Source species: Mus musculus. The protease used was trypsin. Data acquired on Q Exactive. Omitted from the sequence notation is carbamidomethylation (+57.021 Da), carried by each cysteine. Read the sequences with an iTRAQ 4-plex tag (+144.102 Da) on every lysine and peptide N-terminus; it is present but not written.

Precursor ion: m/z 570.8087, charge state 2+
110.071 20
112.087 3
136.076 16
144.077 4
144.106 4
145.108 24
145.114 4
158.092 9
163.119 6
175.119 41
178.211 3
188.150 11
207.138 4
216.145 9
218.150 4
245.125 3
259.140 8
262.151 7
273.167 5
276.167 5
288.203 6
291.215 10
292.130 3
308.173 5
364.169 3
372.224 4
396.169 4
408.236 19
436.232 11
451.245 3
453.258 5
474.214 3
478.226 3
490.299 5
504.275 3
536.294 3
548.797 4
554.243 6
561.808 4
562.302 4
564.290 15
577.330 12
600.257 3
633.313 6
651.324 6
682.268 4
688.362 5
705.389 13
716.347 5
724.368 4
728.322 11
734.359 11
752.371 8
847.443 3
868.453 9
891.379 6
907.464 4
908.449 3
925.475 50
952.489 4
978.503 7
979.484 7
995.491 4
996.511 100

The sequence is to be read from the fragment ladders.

For the precursor at m/z 570.8087 in charge state 2+, the neutral mass is 1139.603 Da.

y series from the C-terminal end, starting value H2O + H+ (19.018):
y1 175.119: +156.101 = R
y2 276.167: +101.048 = T
y4 490.299: +214.132 = a gap, perhaps L/I + T
y5 577.330: +87.031 = S
y6 705.389: +128.059 = Q
y7 868.453: +163.064 = Y
y8 925.475: +57.022 = G
Delta mass, final y ion to intact peptide (MH+): 215.14 = A with the terminal +144.10

Reading from the N-terminal end, the b series starts at a proton (1.007):
b1 216.145: +215.138 = A with the terminal +144.10
b2 273.167: +57.022 = G
b3 436.232: +163.065 = Y
b4 564.290: +128.058 = Q
b5 651.324: +87.034 = S
b6 752.371: +101.047 = T
Interval from the last b ion to the full peptide (MH+ less H2O): 370.23 = a gap, not read here

Across the two ladders, b 752.371 to the complement of y 276.167: 113.08 = L/I

Matched to AGYQSTLTR, 1139.606 Da calc. These steps cannot tell L from I.

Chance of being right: 99%
Ion assignments:
m/z 175.12: y1 +R
m/z 276.17: y2 +T
m/z 490.30: y4 +TL
m/z 577.33: y5 +S
m/z 705.39: y6 +Q
m/z 868.45: y7 +Y
m/z 925.48: y8 +G
m/z 216.15: b1 +A
m/z 273.17: b2 +G
m/z 436.23: b3 +Y
m/z 564.29: b4 +Q
m/z 651.32: b5 +S
m/z 752.37: b6 +T
m/z 158.09: y1-NH3
m/z 259.14: y2-NH3
m/z 372.22: y3-NH3
m/z 688.36: y6-NH3
m/z 907.46: y8-H2O
m/z 908.45: y8-NH3
m/z 633.31: b5-H2O
m/z 734.36: b6-H2O
m/z 847.44: b7-H2O
m/z 188.15: a1
m/z 408.24: a3
m/z 536.29: a4
m/z 561.81: parent-H2O++
m/z 562.30: parent-NH3++
m/z 292.13: int. YQ
m/z 112.09: imm(R-NH3)
m/z 136.08: imm(Y)
m/z 145.11: whole tag